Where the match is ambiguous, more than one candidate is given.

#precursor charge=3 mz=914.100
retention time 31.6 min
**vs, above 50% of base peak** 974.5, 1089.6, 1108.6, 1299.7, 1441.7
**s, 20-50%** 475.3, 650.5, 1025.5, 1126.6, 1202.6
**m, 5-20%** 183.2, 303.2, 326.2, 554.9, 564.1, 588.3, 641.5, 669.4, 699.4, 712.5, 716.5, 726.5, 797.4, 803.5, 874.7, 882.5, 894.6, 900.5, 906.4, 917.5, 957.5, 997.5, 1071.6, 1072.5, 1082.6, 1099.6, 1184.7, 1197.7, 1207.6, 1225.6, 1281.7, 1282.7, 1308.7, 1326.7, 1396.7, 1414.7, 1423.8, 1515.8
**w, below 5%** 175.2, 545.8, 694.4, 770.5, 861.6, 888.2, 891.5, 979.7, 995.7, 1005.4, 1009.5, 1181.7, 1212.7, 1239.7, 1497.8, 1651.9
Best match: AMTEVHGADLTVTDPIDGNSQIGDAGR
ID confidence: high
Explained intensity: 84%
Backbone bonds with an ion: 17 of 26
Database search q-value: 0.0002
Precursor neutral mass: 2739.278 Da
Peak annotations: 1299.7 y13+, 1089.6 y11+, 1441.7 b14+, 974.5 y10+, 1108.6 b11-H2O+, 650.5 y13++, 1126.6 b11+, 1025.5 b10+, 1202.6 y12+, 475.3 y5+, 303.2 y3+, 803.5 y8+, 1414.7 y14+, 1207.6 b12-H2O+, 1072.5 y11-NH3+, 1282.7 y13-NH3+, 1515.8 y15+, 641.5 y13-H2O++, 1225.6 b12+, 588.3 y6+, 669.4 b6+, 797.4 b8+, 554.9 b11-H2O++, 917.5 y9+, 716.5 y7+, 1308.7 b13-H2O+, 957.5 y10-NH3+, 564.1 b11++, 712.5 b14-H2O++, 1326.7 b13+, 997.5 a10+, 1184.7 y12-H2O+, 1071.6 y11-H2O+, 726.5 b7+, 1281.7 y13-H2O+, 1396.7 y14-H2O+, 900.5 y9-NH3+, 1197.7 a12+, 1651.9 b16+, 1497.8 y15-H2O+

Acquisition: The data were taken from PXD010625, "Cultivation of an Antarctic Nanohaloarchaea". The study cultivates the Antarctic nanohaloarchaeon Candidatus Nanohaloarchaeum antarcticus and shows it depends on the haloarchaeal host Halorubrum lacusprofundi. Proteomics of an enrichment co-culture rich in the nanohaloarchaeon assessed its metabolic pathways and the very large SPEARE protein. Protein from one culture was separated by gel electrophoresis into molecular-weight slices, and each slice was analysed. The protein sample was treated with trypsin for digestion. The mass spectrometer was Orbitrap Fusion Lumos. Fragment masses are of low resolution, good to about 0.5 m/z.